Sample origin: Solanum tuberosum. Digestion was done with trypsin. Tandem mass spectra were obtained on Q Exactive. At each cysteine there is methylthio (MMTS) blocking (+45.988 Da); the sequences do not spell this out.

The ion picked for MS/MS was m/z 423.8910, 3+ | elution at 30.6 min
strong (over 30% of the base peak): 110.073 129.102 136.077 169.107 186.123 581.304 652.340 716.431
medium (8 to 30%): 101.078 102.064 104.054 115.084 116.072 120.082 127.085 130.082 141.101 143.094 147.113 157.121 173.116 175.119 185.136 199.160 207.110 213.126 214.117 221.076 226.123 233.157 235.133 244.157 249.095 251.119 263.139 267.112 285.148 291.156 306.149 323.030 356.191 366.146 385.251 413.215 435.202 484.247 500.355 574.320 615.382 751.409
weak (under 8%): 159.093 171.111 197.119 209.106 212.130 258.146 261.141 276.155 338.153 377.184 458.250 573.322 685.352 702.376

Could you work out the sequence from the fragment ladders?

The precursor ion at m/z 423.8910 carries charge 3+, so its neutral mass is 1268.651 Da.

In the y series, reading runs from the C-terminus and begins at water plus a proton (19.018):
y1 147.113: +128.095 = K
y2 276.155: +129.042 = E
y3 413.215: +137.060 = H
y4 484.247: +71.032 = A
y5 581.304: +97.057 = P
y6 652.340: +71.036 = A
y7 751.409: +99.069 = V
Subtracting the last y ion from MH+: 518.25 = residues not identified by this step

The b-ion series, read from the N-terminus, with a start of 1.007 (one proton):
b2 214.117: +213.110 = a gap (could be G + R, or N + V, in either order)
b4 356.191: +142.074 = tentatively A + A

From b 356.191, y 751.409 and the neutral mass: 163.07 = Y

Reading, N- to C-terminus: [213.110 Da][142.074 Da]YVAPAHEK (unresolved stretches are given as masses).

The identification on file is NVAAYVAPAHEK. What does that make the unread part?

213.110 = NV (calculated 213.111)
142.074 = AA (calculated 142.074)
The peptide's calculated mass is 1268.651 Da.

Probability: 99%
What each peak is: imm. H 110.073, y1-H2O 129.102, imm. Y 136.077, y1 147.113, a2 186.123, y3²⁺ 207.110, b2 214.117, y2-H2O 258.146, y2 276.155, y5²⁺ 291.156, b4 356.191, y3 413.215, y4 484.247, y5 581.304, y6 652.340, y7 751.409